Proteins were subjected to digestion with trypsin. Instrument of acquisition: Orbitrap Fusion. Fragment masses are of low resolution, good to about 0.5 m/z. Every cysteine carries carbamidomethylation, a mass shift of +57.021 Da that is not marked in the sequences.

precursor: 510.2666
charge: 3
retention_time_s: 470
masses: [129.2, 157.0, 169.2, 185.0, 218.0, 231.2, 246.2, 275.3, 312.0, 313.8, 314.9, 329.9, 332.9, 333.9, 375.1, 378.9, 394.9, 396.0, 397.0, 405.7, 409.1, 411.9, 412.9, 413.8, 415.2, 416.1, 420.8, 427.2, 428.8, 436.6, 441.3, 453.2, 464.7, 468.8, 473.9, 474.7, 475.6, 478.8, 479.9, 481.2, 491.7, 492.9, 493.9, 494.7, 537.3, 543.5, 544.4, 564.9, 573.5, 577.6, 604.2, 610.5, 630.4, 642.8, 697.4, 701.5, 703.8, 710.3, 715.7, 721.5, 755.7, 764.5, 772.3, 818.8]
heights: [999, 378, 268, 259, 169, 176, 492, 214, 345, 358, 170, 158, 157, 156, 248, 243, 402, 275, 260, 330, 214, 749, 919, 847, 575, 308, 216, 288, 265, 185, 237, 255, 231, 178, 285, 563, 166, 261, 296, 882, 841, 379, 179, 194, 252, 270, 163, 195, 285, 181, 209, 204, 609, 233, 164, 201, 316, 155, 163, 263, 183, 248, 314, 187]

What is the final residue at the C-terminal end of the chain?
Lysine, i.e. K.

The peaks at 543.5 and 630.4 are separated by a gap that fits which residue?
The peaks are 86.9 apart, matching serine (S) with residue mass 87.0.

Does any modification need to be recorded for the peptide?
No, none.

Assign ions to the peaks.
129.2: y1-18 | 630.4: y6 | 415.2: y8^2 | 246.2: y2 | 157.0: a2 | 479.9: y9^2 | 543.5: y5 | 721.5: y13^2 | 185.0: b2 | 375.1: y3

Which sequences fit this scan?
SPEKEEAKSPAEVK (0.99)

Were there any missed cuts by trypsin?
Cleavage did not occur after K4 and K8; the total is 2.

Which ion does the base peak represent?
What appears at m/z 129.2 is y1-18, namely the last residue (K), charge 1+ after loss of water.

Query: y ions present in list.
y2, y3, y5, y6, y8, y9 and y13.